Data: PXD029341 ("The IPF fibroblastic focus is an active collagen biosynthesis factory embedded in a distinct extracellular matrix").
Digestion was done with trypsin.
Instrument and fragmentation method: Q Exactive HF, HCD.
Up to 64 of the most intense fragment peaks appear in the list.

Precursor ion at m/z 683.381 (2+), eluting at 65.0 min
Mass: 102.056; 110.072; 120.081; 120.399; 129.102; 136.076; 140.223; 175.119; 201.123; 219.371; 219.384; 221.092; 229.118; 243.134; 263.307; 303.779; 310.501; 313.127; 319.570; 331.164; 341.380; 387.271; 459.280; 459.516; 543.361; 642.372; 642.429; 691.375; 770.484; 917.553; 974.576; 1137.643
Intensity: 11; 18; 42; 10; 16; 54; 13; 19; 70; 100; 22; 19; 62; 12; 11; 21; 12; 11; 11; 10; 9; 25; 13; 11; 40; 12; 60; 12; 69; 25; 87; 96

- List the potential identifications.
  VEYGFQVK[Formyl]VLR (confidence 90%)

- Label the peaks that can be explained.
  1137.64: y9
974.58: y8
201.12: a2
770.48: y6
229.12: b2
642.43: y5
136.08: immonium Y
120.08: immonium F
543.36: y4
387.27: y3
917.55: y7
221.09: internal YG
175.12: y1
459.28: y7++
102.06: immonium E

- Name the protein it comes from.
  Complement C4-A (C4A, P0C0L4), residues 1623 to 1633; number of other genes with the same peptide: 1.

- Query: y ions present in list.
  y1, y3, y4, y5, y6, y7, y8 and y9.

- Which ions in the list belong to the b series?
  b2.

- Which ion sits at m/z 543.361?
  The peak at m/z 543.361 is y4: the last 4 residues (KVLR), charge 1+.